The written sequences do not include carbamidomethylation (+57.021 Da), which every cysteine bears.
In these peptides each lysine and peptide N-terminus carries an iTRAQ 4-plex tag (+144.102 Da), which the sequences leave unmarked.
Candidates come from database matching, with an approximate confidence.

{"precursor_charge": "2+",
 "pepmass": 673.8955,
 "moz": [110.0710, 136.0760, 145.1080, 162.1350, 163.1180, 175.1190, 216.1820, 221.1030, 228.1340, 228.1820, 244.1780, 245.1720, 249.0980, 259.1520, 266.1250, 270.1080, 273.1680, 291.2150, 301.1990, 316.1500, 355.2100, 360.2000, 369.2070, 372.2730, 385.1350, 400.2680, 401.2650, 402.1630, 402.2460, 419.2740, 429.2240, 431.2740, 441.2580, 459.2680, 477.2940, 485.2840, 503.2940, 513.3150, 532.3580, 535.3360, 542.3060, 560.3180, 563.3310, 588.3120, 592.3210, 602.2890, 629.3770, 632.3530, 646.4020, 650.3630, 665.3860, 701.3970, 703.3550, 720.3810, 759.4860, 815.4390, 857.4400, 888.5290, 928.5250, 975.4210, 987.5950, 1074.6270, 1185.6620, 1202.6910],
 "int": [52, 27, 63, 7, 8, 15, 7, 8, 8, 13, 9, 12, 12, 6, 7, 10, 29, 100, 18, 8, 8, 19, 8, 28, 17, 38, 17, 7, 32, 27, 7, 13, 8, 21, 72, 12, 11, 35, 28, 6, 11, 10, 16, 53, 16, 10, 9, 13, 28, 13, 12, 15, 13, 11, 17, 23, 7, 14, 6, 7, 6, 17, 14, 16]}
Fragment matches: 291.2150 is y1, 145.1080 is whole tag, 588.3120 is b4, 402.2460 is y2-NH3, 273.1680 is b1, 646.4020 is y4, 532.3580 is y3, 419.2740 is y2, 815.4390 is b6, 459.2680 is b3, 360.2000 is b2, 401.2650 is y2-H2O, 1074.6270 is y8, 759.4860 is y5, 701.3970 is b5, 888.5290 is y6, 431.2740 is a3, 245.1720 is a1, 665.3860 is p-NH3 2+, 560.3180 is a4, 629.3770 is y4-NH3, 441.2580 is b3-H2O, 228.1340 is internal-IN, 316.1500 is internal-SVE, 987.5950 is y7, 928.5250 is b7
Possible identities:
1. QSVEINLQK 0.99
PTMs: only the fixed ones; Precursor error: -3.3 ppm; Intensity explained: 50%; Backbone bonds with an ion: 8 of 8; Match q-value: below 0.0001; Source protein: Calicin (Ccin, Q8CDE2); Position in protein: 486-494; Organism: Mus musculus; Neutral mass: 1345.776 Da

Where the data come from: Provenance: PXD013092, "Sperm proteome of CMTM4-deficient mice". The origin of the sample is Mus musculus. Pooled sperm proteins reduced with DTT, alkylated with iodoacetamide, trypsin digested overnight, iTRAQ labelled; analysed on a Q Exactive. The sample: material: sperm; itraq mix: Cmtm4 knockout and wild type. Proteolysis: trypsin. The experiment used Q Exactive as its mass spectrometer.